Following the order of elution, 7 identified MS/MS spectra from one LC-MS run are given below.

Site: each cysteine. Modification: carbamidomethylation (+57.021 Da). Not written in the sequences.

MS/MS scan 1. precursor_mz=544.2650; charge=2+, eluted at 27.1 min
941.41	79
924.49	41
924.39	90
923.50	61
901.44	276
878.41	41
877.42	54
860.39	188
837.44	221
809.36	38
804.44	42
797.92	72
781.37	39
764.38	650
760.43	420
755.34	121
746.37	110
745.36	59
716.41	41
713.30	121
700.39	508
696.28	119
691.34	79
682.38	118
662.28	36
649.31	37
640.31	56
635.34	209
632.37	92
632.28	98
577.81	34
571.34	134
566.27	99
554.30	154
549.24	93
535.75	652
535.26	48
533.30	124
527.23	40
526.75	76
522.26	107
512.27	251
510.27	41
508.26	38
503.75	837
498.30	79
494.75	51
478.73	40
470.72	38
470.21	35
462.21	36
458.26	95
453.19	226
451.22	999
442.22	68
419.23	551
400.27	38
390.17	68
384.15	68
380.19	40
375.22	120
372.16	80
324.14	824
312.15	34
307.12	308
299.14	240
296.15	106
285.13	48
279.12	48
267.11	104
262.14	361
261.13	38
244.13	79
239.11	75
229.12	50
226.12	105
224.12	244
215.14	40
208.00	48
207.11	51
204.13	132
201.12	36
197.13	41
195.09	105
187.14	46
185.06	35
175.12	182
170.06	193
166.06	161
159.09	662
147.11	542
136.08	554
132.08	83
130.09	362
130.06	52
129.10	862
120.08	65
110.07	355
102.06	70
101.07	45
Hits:
1. WHELM[Oxidation]LDK | 0.99
Modifications: oxidation on M5
Fragment ions:
ion	m/z
immonium E	102.06
immonium H	110.07
y1-H2O+	129.10
y1-NH3+	130.09
y1+	147.11
immonium W	159.09
int. LD-CO	201.12
int. LD	229.12
int. HE-CO	239.11
y2-H2O+	244.13
int. LM[Oxidation]	261.13
y2+	262.14
int. HE	267.11
a2+	296.15
b2+	324.14
int. ELM[Oxidation]-H2O	372.16
y3+	375.22
int. HEL	380.19
int. ELM[Oxidation]	390.17
y7-CH4SO++	419.23
y7-H2O++	442.22
y7++	451.22
b3+	453.19
y4-CH4SO+	458.26
b7-H2O++	462.21
parent-CH4SO++	512.27
y4+	522.26
int. HELM[Oxidation]	527.23
parent-H2O++	535.26
parent-NH3++	535.75
b4+	566.27
y5-CH4SO+	571.34
y5+	635.34
b5-CH4SO+	649.31
y6-CH4SO+	700.39
b5+	713.30
y6-H2O+	746.37
y6+	764.38
y7-CH4SO+	837.44
b7-CH4SO+	877.42
y7+	901.44
b7+	941.41

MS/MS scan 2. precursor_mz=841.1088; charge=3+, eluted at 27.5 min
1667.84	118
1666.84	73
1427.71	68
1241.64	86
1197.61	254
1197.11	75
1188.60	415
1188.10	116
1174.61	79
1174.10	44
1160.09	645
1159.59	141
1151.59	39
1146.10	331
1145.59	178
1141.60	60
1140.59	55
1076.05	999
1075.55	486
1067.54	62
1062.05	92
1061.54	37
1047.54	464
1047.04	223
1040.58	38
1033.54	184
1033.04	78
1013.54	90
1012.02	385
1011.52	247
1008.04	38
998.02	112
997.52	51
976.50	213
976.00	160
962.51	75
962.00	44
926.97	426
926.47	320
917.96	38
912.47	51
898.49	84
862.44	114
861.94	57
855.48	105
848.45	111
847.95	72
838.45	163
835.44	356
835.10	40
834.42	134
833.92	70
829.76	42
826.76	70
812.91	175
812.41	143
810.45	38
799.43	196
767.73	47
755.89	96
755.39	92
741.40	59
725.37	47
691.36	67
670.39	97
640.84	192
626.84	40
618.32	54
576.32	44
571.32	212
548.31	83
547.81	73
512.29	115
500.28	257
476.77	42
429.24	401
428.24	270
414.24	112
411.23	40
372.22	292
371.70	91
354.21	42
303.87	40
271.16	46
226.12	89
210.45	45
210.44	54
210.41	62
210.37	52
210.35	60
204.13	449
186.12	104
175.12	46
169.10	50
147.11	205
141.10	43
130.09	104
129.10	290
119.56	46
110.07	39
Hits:
1. RRVENSIPAAGETQNVEVAAGPAGK | 0.99
Modifications: none
Fragment ions:
ion	m/z
y1-H2O+	129.10
y1-NH3+	130.09
int. PA-CO	141.10
y1+	147.11
int. PA	169.10
y2-H2O+	186.12
y2+	204.13
int. AGP	226.12
b4++	271.16
y4-H2O+	354.21
b6++	371.70
y4+	372.22
b7++	428.24
y5+	429.24
b8++	476.77
y6+	500.28
b9++	512.29
b10++	547.81
b10++ iso1	548.31
y7+	571.32
b11++	576.32
b12++	640.84
y8+	670.39
b13++	691.36
b6-NH3+	725.37
b14++	755.39
b14++ iso1	755.89
y9+	799.43
b15++	812.41
b15++ iso1	812.91
y18++	833.92
y18++ iso1	834.42
parent-H2O+++	835.10
parent-NH3+++	835.44
b7-NH3+	838.45
b7+	855.48
b16++	861.94
b16++ iso1	862.44
y10+	898.49
b17-NH3++	917.96
b17++	926.47
b17++ iso1	926.97
b18++	976.00
b18++ iso1	976.50
b19++	1011.52
b19++ iso1	1012.02
b20++	1047.04
b20++ iso1	1047.54
b21++	1075.55
b21++ iso1	1076.05
y12+	1140.59
y12+ iso1	1141.60
b23++	1159.59
y24-H2O++	1174.10
y24-H2O++ iso1	1174.61
b24++	1188.10
y13+	1241.64
y15+	1427.71
y18+	1666.84
y18+ iso1	1667.84

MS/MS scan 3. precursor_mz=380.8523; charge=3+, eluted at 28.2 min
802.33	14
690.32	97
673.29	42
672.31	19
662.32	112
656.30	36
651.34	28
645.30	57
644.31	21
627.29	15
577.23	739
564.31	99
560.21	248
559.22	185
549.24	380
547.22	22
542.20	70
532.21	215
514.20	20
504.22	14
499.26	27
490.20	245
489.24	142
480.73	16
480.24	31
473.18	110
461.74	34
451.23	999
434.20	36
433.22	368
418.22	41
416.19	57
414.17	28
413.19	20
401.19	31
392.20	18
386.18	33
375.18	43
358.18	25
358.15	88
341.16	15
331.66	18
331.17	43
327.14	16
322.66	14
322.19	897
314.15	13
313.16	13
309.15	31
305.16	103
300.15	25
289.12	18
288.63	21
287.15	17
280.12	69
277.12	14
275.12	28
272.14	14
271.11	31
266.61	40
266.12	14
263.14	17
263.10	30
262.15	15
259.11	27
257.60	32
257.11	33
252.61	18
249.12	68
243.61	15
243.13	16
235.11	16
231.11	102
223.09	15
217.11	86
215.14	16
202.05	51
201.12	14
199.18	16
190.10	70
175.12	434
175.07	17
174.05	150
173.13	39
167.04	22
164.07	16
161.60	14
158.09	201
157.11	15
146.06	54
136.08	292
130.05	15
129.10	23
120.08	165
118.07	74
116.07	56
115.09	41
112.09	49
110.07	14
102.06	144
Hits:
1. EFRQEEFR | 0.95
Modifications: none
Fragment ions:
ion	m/z
a1+	102.06
immonium R-NH3	112.09
immonium F	120.08
y1-H2O+	157.11
y1-NH3+	158.09
y2++	161.60
y1+	175.12
b3++	217.11
a2+	249.12
b2-H2O+	259.11
b4-H2O++	272.14
b2+	277.12
y2-NH3+	305.16
y2+	322.19
parent-NH3+++	375.18
b3-NH3+	416.19
b3+	433.22
y3-NH3+	434.20
y3+	451.23
a5+	662.32
b5-H2O+	672.31
b5-NH3+	673.29
b5+	690.32
b6-NH3+	802.33

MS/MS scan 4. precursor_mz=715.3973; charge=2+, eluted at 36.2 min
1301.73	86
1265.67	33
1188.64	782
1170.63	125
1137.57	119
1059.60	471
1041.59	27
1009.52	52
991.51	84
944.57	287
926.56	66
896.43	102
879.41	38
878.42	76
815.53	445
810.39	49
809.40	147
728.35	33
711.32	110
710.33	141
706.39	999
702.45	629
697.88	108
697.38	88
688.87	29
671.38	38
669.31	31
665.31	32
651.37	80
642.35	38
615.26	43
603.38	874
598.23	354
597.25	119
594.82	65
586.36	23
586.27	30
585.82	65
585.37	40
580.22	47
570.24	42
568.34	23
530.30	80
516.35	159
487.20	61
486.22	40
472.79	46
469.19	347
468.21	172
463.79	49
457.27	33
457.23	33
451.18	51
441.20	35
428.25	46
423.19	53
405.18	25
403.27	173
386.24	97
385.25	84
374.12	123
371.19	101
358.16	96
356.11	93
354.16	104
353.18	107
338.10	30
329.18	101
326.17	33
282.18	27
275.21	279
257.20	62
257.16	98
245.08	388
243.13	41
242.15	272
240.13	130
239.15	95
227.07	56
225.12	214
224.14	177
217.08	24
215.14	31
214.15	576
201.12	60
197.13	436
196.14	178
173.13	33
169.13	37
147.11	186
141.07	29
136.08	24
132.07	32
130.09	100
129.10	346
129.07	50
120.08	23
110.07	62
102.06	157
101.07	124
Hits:
1. QLEDELVSLQKK | 0.99
Modifications: none
Fragment ions:
ion	m/z
a1+	101.07
immonium E	102.06
y1-H2O+	129.10
y1-NH3+	130.09
y1+	147.11
int. SL-CO	173.13
int. SL	201.12
a2+	214.15
int. LE-CO	215.14
int. ED-CO	217.08
b2-H2O+	224.14
b2-NH3+	225.12
int. ED-H2O	227.07
b2+	242.15
int. LE	243.13
int. ED	245.08
int. QK	257.16
y2-H2O+	257.20
y2+	275.21
int. SLQ	329.18
b3-H2O+	353.18
b3-NH3+	354.16
int. EDE-H2O	356.11
int. LED	358.16
b3+	371.19
int. EDE	374.12
y3-H2O+	385.25
y3-NH3+	386.24
y3+	403.27
int. VSLQ	428.25
int. DELV	457.23
int. SLQK	457.27
y8-H2O++	463.79
b4-H2O+	468.21
b4-NH3+	469.19
y8++	472.79
b4+	486.22
int. LEDE	487.20
y4+	516.35
y9++	530.30
y5-H2O+	585.37
y10-H2O++	585.82
y5-NH3+	586.36
y10++	594.82
b5-H2O+	597.25
b5-NH3+	598.23
y5+	603.38
b5+	615.26
b11++	642.35
y11++	651.37
y6+	702.45
parent-H2O++	706.39
b6-H2O+	710.33
b6-NH3+	711.32
b6+	728.35
b7-H2O+	809.40
b7-NH3+	810.39
y7+	815.53
b8-H2O+	896.43
y8-H2O+	926.56
y8+	944.57
b9-H2O+	1009.52
y9-H2O+	1041.59
y9+	1059.60
b10-H2O+	1137.57
y10-H2O+	1170.63
y10+	1188.64
b11-H2O+	1265.67
y11+	1301.73

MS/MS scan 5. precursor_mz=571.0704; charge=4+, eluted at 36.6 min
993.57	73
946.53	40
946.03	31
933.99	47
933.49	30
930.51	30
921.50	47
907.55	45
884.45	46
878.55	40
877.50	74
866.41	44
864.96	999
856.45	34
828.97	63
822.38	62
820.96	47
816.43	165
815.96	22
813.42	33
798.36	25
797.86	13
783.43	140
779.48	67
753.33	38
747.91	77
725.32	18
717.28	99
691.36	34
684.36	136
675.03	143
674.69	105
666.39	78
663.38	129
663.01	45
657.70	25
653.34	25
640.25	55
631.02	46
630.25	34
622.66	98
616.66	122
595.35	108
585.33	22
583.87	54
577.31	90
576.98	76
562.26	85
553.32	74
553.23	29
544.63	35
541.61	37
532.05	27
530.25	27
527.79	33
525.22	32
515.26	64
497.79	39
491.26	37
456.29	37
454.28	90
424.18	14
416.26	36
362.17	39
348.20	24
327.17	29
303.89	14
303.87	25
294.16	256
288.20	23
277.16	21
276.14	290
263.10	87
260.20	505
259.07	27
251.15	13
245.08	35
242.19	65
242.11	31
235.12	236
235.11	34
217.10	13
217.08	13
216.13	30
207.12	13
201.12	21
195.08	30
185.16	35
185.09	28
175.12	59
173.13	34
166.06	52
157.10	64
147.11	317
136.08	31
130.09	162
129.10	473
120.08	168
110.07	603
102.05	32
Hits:
1. GVHPHIVEMDRRPGIIVDLK | 0.90
Modifications: none
Fragment ions:
ion	m/z
immonium E	102.05
immonium H	110.07
a2+	129.10
y1-NH3+	130.09
y1+	147.11
b2+	157.10
y2-H2O+	242.19
y2+	260.20
b3-H2O+	276.14
b3+	294.16
int. PHI	348.20
y17++++	497.79
y18++++	532.05
y10++	583.87
y15+++	585.33
y16+++	631.02
y17+++	663.38
b18+++	674.69
b18+++ iso1	675.03
y14++	820.96
y15++	877.50
y16++	946.03
y16++ iso1	946.53
Probable second peptide in the scan: SPGVM[Oxidation]DNPLVMHQLR, charge 3, m/z 570.62; its peaks: y1+ 175.12, b2+ 185.09, b3+ 242.11, y2+ 288.20, y3+ 416.26, y4+ 553.32, y5+ 684.36, b7+ 717.28, y6+ 783.43, y8+ 993.57

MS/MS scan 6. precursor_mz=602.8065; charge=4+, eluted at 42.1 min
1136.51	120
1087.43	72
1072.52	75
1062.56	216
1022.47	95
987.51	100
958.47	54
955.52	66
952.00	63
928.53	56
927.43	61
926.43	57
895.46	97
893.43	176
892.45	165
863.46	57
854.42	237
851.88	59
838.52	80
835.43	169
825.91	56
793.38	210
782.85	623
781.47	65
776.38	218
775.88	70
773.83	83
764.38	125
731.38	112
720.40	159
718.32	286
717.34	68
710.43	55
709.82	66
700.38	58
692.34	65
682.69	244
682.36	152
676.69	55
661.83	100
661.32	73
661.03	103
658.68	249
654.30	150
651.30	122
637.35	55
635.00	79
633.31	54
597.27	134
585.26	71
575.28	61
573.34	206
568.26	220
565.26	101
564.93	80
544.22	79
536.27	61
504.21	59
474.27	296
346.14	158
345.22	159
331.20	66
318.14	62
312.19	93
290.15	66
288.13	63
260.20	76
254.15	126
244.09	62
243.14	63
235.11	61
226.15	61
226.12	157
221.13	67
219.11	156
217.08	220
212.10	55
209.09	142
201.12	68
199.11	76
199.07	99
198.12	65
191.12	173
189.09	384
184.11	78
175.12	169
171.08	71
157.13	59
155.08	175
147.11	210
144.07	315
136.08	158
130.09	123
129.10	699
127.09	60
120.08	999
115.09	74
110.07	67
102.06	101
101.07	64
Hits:
1. DTFAALGRVNVKNEEIDEM[Oxidation]IK | 0.99
Modifications: oxidation on M19
Fragment ions:
ion	m/z
immonium E	102.06
immonium F	120.08
y1-H2O+	129.10
y1-NH3+	130.09
y1+	147.11
a2+	189.09
b2-H2O+	199.07
b2+	217.08
y2+	260.20
int. FAA	290.15
b3-H2O+	346.14
y4+	536.27
y16+++	635.00
y5+	651.30
y17+++	658.68
y6-CH4SO+	700.38
y19+++	731.38
y6+	764.38
y15-CH4SO++	863.46
y7+	893.43
y15++	895.46
y16++	952.00
y17-CH4SO++	955.52
y8-CH4SO+	958.47
y17++	987.51
y8+	1022.47
y9-CH4SO+	1072.52
y9+	1136.51

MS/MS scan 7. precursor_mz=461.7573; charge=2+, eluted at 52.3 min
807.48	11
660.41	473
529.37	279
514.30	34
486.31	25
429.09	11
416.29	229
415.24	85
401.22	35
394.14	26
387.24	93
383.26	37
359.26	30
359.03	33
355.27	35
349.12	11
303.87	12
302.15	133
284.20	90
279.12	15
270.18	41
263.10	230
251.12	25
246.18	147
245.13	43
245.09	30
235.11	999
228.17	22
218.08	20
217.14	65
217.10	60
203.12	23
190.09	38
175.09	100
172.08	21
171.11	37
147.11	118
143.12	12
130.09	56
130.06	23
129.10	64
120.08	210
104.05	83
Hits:
1. DFMIGLVK | 0.99
Modifications: none
Fragment ions:
ion	m/z
immonium M	104.05
immonium F	120.08
y1-H2O+	129.10
y1-NH3+	130.09
int. IG-CO	143.12
y1+	147.11
int. IG	171.11
int. MI-CO	217.14
y2-H2O+	228.17
a2+	235.11
b2-H2O+	245.09
int. MI	245.13
y2+	246.18
int. FM-CO	251.12
b2+	263.10
int. GLV	270.18
int. FM	279.12
int. IGL	284.20
int. MIG	302.15
y3+	359.26
int. IGLV	383.26
b3+	394.14
int. MIGL	415.24
y4+	416.29
y5+	529.37
y6+	660.41
y7+	807.48

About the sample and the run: The sample material stems from Homo sapiens. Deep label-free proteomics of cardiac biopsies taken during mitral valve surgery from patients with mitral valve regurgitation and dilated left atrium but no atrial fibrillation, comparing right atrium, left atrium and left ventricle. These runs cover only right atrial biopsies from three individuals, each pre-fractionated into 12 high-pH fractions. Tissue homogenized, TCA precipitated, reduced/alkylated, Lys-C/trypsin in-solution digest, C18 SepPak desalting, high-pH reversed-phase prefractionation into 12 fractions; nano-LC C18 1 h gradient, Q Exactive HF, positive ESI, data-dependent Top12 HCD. Sample details: material: right atrium biopsy; clinical group: mitral valve regurgitation; fraction: 2. Digest: trypsin. Acquired with HCD fragmentation.